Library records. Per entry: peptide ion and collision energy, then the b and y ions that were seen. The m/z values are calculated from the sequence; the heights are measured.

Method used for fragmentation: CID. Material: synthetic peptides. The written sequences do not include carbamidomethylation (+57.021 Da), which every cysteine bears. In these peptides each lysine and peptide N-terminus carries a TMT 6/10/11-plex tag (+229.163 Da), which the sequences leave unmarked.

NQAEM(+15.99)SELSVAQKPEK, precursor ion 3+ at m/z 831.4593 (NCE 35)
-----
> [602.371 100] (y3)
> [946.003 100] (b13++)
> [579.866 29] (y6++)
> [672.351 29] (b4)
> [1158.725 29] (y6)
> [376.276 14] (y1)
> [480.318 14] (y4++)
> [544.347 14] (y5++)
> [729.458 14] (y9++)
> [959.629 14] (y4)
> [1059.051 14] (b15++)
-----

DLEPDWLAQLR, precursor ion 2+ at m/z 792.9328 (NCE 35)
-----
> [587.324 100] (b3)
> [786.462 93] (y6)
> [998.542 87] (y8)
> [799.404 50] (b5)
> [345.197 30] (b1)
> [458.281 22] (b2)
> [1240.668 18] (y10)
> [985.483 15] (b6)
> [1127.584 13] (y9)
> [1098.567 12] (b7)
> [1169.604 10] (b8)
> [1297.663 9] (b9)
> [1410.747 9] (b10)
> [487.299 5] (y4)
> [600.383 4] (y5)
> [684.377 4] (b4)
> [416.262 2] (y3)
> [901.489 2] (y7)
> [288.203 1] (y2)
-----

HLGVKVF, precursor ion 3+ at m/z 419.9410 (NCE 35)
-----
> [497.334 100] (b5++)
> [318.705 27] (b4++)
> [622.413 27] (y3)
> [269.171 23] (b3++)
> [367.229 23] (b1)
> [546.868 23] (b6++)
> [265.155 18] (y2)
> [361.244 18] (y4++)
> [537.335 14] (b3)
> [166.086 9] (y1)
> [446.297 9] (y6++)
> [240.660 5] (b2++)
> [480.313 5] (b2)
-----

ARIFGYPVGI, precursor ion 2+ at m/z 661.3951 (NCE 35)
-----
> [517.803 100] (b7++)
> [605.329 74] (y6)
> [567.337 61] (b8++)
> [937.546 53] (b6)
> [595.848 38] (b9++)
> [469.276 26] (b6++)
> [385.245 17] (y4)
> [774.482 7] (b5)
> [1133.667 7] (b8)
> [717.461 5] (b4)
> [387.745 4] (b5++)
> [457.308 3] (b2)
> [548.308 3] (y5)
> [1190.688 3] (b9)
> [570.393 2] (b3)
> [1021.583 2] (y9)
> [288.192 1] (y3)
> [301.207 1] (b1)
> [752.398 1] (y7)
-----

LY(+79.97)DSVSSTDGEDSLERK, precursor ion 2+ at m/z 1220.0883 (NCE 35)
-----
> [1162.627 100] (y8)
> [1162.523 52] (b8)
> [1277.653 39] (y9)
> [861.536 29] (y5)
> [701.311 13] (b3)
> [1578.641 13] (b12)
> [1738.866 11] (y14)
> [976.562 5] (y6)
> [532.377 4] (y2)
> [869.936 4] (y14++)
> [1105.605 4] (y7)
> [376.276 3] (y1)
> [586.284 3] (b2)
> [887.411 3] (b5)
> [1463.614 3] (b11)
> [1465.733 3] (y11)
> [1552.765 3] (y12)
> [788.343 2] (b4)
> [974.443 2] (b6)
> [1378.701 2] (y10)
> [661.419 1] (y3)
> [733.370 1] (y11++)
> [774.503 1] (y4)
> [1032.454 1] (b16++)
> [1048.965 1] (y16++)
> [1665.673 1] (b13)
> [1907.800 1] (b15)
-----

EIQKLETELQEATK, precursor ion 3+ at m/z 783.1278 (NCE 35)
-----
> [771.961 100] (b9++)
> [835.990 100] (b10++)
> [900.511 90] (b11++)
> [715.419 83] (b8++)
> [376.276 72] (y1)
> [600.355 62] (b3)
> [936.030 59] (b12++)
> [677.403 52] (y4)
> [548.361 45] (y3)
> [986.554 38] (b13++)
> [477.323 31] (y2)
> [805.462 31] (y5)
> [918.546 28] (y6)
> [650.897 24] (b7++)
> [995.085 24] (y13++)
> [359.213 17] (b1)
> [479.310 17] (b4++)
> [535.852 17] (b5++)
> [938.543 17] (y12++)
> [1148.636 17] (y8)
> [1390.763 17] (y10)
> [695.885 14] (y10++)
> [874.514 14] (y11++)
> [472.297 10] (b2)
> [957.613 10] (b4)
> [1047.588 10] (y7)
> [1277.679 10] (y9)
> [459.777 7] (y6++)
> [524.298 7] (y7++)
> [574.822 7] (y8++)
> [1199.740 3] (b6)
> [1542.914 3] (b9)
-----

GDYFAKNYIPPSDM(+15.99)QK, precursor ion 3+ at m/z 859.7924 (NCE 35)
-----
> [765.922 100] (b9++)
> [766.397 85] (y4)
> [1047.534 53] (y7)
> [709.379 46] (b8++)
> [524.271 15] (y7++)
> [964.004 13] (b13++)
> [1530.836 13] (b9)
> [627.848 9] (b7++)
> [651.370 7] (y3)
> [402.219 6] (b2)
> [814.448 6] (b10++)
> [1088.579 6] (y14++)
> [950.481 4] (y6)
> [376.276 3] (y1)
> [570.826 3] (b6++)
> [1160.618 3] (y8)
> [1417.752 3] (b8)
> [504.334 1] (y2)
> [712.350 1] (b4)
> [783.387 1] (b5)
-----

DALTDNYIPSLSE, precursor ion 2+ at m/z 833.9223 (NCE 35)
-----
> [1135.583 100] (b8)
> [532.261 65] (y5)
> [645.345 8] (y6)
> [1022.499 8] (b7)
> [345.197 3] (b1)
> [1432.752 2] (b11)
> [348.177 1] (y3)
> [859.436 1] (b6)
> [1138.526 1] (y10)
-----

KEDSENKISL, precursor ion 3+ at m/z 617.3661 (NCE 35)
-----
> [416.252 100] (b3++)
> [1019.593 24] (y7)
> [567.814 17] (y8++)
> [524.290 8] (b5++)
> [358.739 7] (b2++)
> [581.311 7] (b6++)
> [803.519 7] (y5)
> [345.242 4] (y4++)
> [459.768 4] (b4++)
> [759.940 4] (b7++)
> [510.300 3] (y7++)
> [689.476 3] (y4)
> [831.498 3] (b3)
> [294.218 2] (b1++)
> [816.482 2] (b8++)
> [932.561 2] (y6)
> [1134.620 2] (y8)
> [716.471 1] (b2)
-----